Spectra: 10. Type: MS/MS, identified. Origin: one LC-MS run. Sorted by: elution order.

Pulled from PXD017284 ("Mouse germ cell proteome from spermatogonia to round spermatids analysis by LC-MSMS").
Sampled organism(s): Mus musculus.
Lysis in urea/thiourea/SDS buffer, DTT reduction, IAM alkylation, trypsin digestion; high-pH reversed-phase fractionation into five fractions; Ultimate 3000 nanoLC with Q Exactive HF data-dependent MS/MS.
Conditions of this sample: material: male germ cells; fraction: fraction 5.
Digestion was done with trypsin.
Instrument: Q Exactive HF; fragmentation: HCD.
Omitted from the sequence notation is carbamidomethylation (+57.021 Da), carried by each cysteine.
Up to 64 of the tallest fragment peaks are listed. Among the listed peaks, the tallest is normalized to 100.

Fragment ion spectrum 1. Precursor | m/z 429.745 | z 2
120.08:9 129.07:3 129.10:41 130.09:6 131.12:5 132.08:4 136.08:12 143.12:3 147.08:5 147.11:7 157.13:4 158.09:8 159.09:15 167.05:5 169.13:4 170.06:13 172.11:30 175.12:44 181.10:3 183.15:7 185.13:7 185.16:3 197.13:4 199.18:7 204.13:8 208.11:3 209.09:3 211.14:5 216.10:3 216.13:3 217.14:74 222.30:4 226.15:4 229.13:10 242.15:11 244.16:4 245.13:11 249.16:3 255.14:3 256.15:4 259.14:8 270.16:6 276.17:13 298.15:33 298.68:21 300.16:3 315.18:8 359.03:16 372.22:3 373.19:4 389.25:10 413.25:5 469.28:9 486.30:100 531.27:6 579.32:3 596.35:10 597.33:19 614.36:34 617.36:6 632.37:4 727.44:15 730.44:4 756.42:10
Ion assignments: 175.12 -> y_1 +R, 276.17 -> y_2 +T, 389.25 -> y_3 +L, 486.30 -> y_4 +P, 614.36 -> y_5 +Q, 727.44 -> y_6 +L, 245.13 -> b_2 +ML, 373.19 -> b_3 +Q, 158.09 -> y_1-NH3, 259.14 -> y_2-NH3, 372.22 -> y_3-NH3, 469.28 -> y_4-NH3, 596.35 -> y_5-H2O, 597.33 -> y_5-NH3, 298.68 -> y_5-H2O++, 217.14 -> a_2, 183.15 -> PL-CO internal, 211.14 -> PL internal, 242.15 -> LQ internal
Rank 1: MLQPLTR 99%

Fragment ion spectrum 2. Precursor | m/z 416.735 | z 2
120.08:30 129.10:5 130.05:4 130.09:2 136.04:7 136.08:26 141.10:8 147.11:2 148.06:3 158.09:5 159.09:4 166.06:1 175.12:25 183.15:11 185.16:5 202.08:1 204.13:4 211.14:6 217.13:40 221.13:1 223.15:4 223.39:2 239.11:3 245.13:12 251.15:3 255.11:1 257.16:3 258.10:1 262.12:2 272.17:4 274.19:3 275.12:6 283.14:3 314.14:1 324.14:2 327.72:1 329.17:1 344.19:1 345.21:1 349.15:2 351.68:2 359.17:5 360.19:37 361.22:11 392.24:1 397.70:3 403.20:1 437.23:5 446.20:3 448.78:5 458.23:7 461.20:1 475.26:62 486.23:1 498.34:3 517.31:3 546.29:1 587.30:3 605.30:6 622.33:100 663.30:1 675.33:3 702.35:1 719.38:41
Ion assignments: 175.12 -> y_1 +R, 274.19 -> y_2 +V, 361.22 -> y_3 +S, 475.26 -> y_4 +N, 622.33 -> y_5 +F, 719.38 -> y_6 +P, 360.19 -> y_6++, 211.14 -> b_2 +LP, 158.09 -> y_1-NH3, 257.16 -> y_2-NH3, 344.19 -> y_3-NH3, 458.23 -> y_4-NH3, 605.30 -> y_5-NH3, 702.35 -> y_6-NH3, 351.68 -> y_6-NH3++, 183.15 -> a_2, 202.08 -> NS internal, 217.13 -> PF-CO internal, 245.13 -> PF internal, 262.12 -> FN internal, 349.15 -> FNS internal, 359.17 -> PFN internal, 446.20 -> PFNS internal, 120.08 -> immonium F
Rank 1: LPFNSVR 99%

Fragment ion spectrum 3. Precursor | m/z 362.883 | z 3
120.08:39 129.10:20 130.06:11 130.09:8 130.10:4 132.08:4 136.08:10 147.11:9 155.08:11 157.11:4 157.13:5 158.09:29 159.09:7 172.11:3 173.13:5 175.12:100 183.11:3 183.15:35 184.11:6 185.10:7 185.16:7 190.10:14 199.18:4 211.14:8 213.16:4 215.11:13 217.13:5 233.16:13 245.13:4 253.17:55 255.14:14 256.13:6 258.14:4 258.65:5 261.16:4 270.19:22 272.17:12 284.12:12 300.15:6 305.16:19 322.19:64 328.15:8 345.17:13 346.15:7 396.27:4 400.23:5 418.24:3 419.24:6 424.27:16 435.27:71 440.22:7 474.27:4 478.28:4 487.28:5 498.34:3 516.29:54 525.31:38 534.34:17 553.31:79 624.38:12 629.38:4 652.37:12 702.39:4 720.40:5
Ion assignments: 175.12 -> y_1 +R, 322.19 -> y_2 +F, 435.27 -> y_3 +L, 534.34 -> y_4 +V, 720.40 -> y_6 +GE, 487.28 -> y_8++ +RP, 270.19 -> b_2 +IR, 424.27 -> b_4 +PG, 553.31 -> b_5 +E, 652.37 -> b_6 +V, 157.11 -> y_1-H2O, 158.09 -> y_1-NH3, 305.16 -> y_2-NH3, 418.24 -> y_3-NH3, 702.39 -> y_6-H2O, 478.28 -> y_8-H2O++, 253.17 -> b_2-NH3, 396.27 -> a_4, 525.31 -> a_5, 624.38 -> a_6, 155.08 -> PG internal, 185.16 -> VL-CO internal, 213.16 -> VL internal, 233.16 -> LF-CO internal, 261.16 -> LF internal, 284.12 -> PGE internal, 440.22 -> RPGE internal, 120.08 -> immonium F
Rank 1: IRPGEVLFR 99%

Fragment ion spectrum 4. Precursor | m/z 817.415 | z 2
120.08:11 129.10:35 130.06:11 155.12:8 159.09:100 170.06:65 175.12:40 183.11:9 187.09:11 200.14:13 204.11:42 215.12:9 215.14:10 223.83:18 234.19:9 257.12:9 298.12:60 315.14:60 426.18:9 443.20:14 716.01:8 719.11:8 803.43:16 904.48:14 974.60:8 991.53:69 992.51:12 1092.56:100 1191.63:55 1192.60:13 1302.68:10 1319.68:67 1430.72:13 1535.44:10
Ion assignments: 175.12 -> y_1 +R, 803.43 -> y_7, 904.48 -> y_8 +T, 991.53 -> y_9 +S, 1092.56 -> y_10 +T, 1191.63 -> y_11 +V, 1319.68 -> y_12 +Q, 315.14 -> b_2 +WQ, 443.20 -> b_3 +Q, 1430.72 -> y_13-NH3, 298.12 -> b_2-NH3, 426.18 -> b_3-NH3, 257.12 -> QQ internal, 159.09 -> immonium W
Rank 1: WQQVTSTSSININR 99%

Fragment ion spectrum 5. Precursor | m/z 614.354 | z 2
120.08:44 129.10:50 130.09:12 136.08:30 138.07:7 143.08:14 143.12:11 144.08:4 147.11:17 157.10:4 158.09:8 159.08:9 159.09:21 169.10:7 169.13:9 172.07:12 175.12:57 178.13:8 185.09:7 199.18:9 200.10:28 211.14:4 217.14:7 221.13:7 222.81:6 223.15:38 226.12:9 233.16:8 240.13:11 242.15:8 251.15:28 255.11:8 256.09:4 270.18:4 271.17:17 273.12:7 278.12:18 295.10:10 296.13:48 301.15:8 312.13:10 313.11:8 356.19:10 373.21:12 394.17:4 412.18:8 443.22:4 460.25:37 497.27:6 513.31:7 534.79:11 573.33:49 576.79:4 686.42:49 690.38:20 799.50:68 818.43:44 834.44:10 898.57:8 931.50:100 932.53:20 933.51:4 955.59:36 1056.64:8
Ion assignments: 175.12 -> y_1 +R, 373.21 -> y_3 +PT, 460.25 -> y_4 +S, 573.33 -> y_5 +L, 686.42 -> y_6 +I, 799.50 -> y_7 +L, 898.57 -> y_8 +V, 955.59 -> y_9 +G, 1056.64 -> y_10 +T, 172.07 -> b_2 +NG, 273.12 -> b_3 +T, 158.09 -> y_1-NH3, 356.19 -> y_3-NH3, 443.22 -> y_4-NH3, 255.11 -> b_3-H2O, 256.09 -> b_3-NH3, 312.13 -> b_4-H2O, 313.11 -> b_4-NH3, 412.18 -> b_5-NH3, 144.08 -> a_2, 270.18 -> GVL internal
Rank 1: NGTGVLILSPTR 99%

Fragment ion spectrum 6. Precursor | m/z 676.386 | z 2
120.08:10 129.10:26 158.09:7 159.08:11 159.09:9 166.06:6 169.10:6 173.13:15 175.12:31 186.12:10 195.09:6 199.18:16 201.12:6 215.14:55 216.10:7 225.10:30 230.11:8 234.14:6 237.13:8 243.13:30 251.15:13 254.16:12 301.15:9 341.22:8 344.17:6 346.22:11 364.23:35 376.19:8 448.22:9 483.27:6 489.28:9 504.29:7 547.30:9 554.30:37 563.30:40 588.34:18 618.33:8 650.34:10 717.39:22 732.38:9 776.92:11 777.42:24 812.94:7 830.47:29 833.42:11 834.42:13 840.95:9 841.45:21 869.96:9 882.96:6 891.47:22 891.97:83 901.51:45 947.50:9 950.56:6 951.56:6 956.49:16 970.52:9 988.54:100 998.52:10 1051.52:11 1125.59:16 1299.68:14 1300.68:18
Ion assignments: 175.12 -> y_1 +R, 376.19 -> y_3 +SN, 489.28 -> y_4 +L, 588.34 -> y_5 +V, 717.39 -> y_6 +E, 830.47 -> y_7 +L, 901.51 -> y_8 +A, 988.54 -> y_9 +S, 1125.59 -> y_10 +H, 563.30 -> y_10++, 364.23 -> b_3 +LLH, 158.09 -> y_1-NH3, 970.52 -> y_9-H2O, 554.30 -> y_10-H2O++, 346.22 -> b_3-H2O, 504.29 -> b_5-H2O, 199.18 -> a_2, 159.08 -> SA internal, 173.13 -> LS-CO internal, 201.12 -> LS internal, 215.14 -> LE-CO internal, 225.10 -> HS internal, 243.13 -> LE internal, 251.15 -> LH internal
Rank 1: LLHSALEVLSNR 99%

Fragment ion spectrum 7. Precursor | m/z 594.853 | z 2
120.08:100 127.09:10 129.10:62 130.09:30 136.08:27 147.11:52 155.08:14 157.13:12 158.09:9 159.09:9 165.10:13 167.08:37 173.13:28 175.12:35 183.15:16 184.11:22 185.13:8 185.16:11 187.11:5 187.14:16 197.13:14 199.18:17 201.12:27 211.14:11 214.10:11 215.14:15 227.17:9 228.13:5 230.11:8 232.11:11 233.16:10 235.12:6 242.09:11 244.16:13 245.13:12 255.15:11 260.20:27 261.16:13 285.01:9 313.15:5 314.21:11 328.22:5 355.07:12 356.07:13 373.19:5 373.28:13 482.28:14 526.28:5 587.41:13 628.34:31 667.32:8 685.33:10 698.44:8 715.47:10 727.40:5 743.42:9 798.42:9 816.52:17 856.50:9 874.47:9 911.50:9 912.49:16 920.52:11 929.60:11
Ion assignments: 147.11 -> y_1 +K, 260.20 -> y_2 +L, 373.28 -> y_3 +L, 587.41 -> y_5 +TL, 715.47 -> y_6 +Q, 816.52 -> y_7 +T, 929.60 -> y_8 +L, 373.19 -> b_3 +QML, 129.10 -> y_1-H2O, 130.09 -> y_1-NH3, 698.44 -> y_6-NH3, 242.09 -> b_2-H2O, 685.33 -> b_6-H2O, 798.42 -> b_7-H2O, 911.50 -> b_8-H2O, 912.49 -> b_8-NH3, 232.11 -> a_2, 328.22 -> TLL internal
Rank 1: QMLTQTLLLK 99%

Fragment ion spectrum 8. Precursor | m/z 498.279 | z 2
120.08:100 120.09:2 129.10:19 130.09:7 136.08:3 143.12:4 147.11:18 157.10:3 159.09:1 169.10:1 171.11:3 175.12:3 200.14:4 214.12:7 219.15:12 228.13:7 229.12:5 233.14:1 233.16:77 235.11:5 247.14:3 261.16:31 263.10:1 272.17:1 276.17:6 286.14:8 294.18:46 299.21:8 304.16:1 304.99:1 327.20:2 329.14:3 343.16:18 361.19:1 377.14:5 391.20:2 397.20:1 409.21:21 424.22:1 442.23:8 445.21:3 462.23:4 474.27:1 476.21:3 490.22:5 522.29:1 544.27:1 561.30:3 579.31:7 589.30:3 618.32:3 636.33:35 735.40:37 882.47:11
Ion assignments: 147.11 -> y_1 +K, 294.18 -> y_2 +F, 409.21 -> y_3 +D, 522.29 -> y_4 +I, 579.31 -> y_5 +G, 636.33 -> y_6 +G, 735.40 -> y_7 +V, 882.47 -> y_8 +F, 261.16 -> b_2 +IF, 474.27 -> b_5 +VGG, 129.10 -> y_1-H2O, 130.09 -> y_1-NH3, 276.17 -> y_2-H2O, 391.20 -> y_3-H2O, 561.30 -> y_5-H2O, 618.32 -> y_6-H2O, 233.16 -> a_2, 143.12 -> GI-CO internal, 157.10 -> VG internal, 171.11 -> GI internal, 214.12 -> VGG internal, 219.15 -> FV-CO internal, 228.13 -> GGI internal, 229.12 -> ID internal, 235.11 -> DF-CO internal, 247.14 -> FV internal, 263.10 -> DF internal, 286.14 -> GID internal, 304.16 -> FVG internal, 327.20 -> VGGI internal, 343.16 -> GGID internal, 361.19 -> FVGG internal, 120.08 -> immonium F
Rank 1: IFVGGIDFK 99%

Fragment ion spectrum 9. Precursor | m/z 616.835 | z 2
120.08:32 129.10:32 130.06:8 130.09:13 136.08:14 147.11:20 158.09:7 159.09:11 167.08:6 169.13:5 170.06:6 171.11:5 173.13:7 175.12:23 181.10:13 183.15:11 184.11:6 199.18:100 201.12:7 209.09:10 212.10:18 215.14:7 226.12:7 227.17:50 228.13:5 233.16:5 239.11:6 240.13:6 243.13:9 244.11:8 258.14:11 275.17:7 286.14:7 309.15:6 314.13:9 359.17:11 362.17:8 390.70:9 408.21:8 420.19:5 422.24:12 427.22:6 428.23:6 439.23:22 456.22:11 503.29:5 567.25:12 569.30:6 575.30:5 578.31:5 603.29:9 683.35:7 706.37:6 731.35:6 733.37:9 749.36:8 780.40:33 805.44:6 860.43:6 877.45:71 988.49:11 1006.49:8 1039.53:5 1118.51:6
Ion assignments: 147.11 -> y_1 +K, 275.17 -> y_2 +Q, 422.24 -> y_3 +F, 569.30 -> y_4 +F, 683.35 -> y_5 +N, 780.40 -> y_6 +P, 390.70 -> y_6++, 877.45 -> y_7 +P, 439.23 -> y_7++, 1006.49 -> y_8 +E, 227.17 -> b_2 +LL, 129.10 -> y_1-H2O, 130.09 -> y_1-NH3, 258.14 -> y_2-NH3, 860.43 -> y_7-NH3, 988.49 -> y_8-H2O, 199.18 -> a_2, 184.11 -> PN-CO internal, 212.10 -> PN internal, 215.14 -> LE-CO internal, 243.13 -> LE internal, 309.15 -> PPN internal, 359.17 -> PNF internal, 456.22 -> PPNF internal, 603.29 -> PPNFF internal, 731.35 -> PPNFFQ internal, 120.08 -> immonium F
Rank 1: LLEPPNFFQK 99%

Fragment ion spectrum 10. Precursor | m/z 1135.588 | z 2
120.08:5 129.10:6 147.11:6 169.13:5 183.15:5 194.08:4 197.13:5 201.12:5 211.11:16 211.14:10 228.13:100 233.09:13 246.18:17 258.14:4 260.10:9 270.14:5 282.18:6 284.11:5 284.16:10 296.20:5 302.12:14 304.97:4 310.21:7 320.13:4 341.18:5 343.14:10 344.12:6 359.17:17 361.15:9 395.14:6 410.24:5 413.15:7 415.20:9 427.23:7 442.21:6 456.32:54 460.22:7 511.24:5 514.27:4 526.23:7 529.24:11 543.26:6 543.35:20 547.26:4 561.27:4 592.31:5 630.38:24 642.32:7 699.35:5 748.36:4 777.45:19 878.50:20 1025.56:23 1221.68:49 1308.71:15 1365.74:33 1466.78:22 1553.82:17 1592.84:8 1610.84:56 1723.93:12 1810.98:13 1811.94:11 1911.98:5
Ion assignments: 147.11 -> y_1 +K, 246.18 -> y_2 +V, 456.32 -> y_4 +PI, 543.35 -> y_5 +S, 630.38 -> y_6 +S, 777.45 -> y_7 +F, 878.50 -> y_8 +T, 1025.56 -> y_9 +F, 1221.68 -> y_11 +PV, 1308.71 -> y_12 +S, 1365.74 -> y_13 +G, 1466.78 -> y_14 +T, 1553.82 -> y_15 +S, 1610.84 -> y_16 +G, 1723.93 -> y_17 +L, 228.13 -> b_2 +VQ, 359.17 -> b_3 +M, 460.22 -> b_4 +T, 547.26 -> b_5 +S, 129.10 -> y_1-H2O, 1592.84 -> y_16-H2O, 211.11 -> b_2-NH3, 442.21 -> b_4-H2O, 529.24 -> b_5-H2O, 642.32 -> b_6-H2O, 699.35 -> b_7-H2O, 169.13 -> PV-CO internal, 183.15 -> PI-CO internal, 197.13 -> PV internal, 201.12 -> SL internal, 211.14 -> PI internal, 233.09 -> MT internal, 258.14 -> SLG internal, 260.10 -> QM internal, 284.16 -> SPV internal, 302.12 -> MTS-H2O internal, 310.21 -> PIV internal, 320.13 -> MTS internal, 341.18 -> GSPV internal, 343.14 -> QMT-H2O internal, 361.15 -> QMT internal, 592.31 -> PVFTF internal, 120.08 -> immonium F
Rank 1: VQMTSLGSTGSPVFTFSSPIVK 99%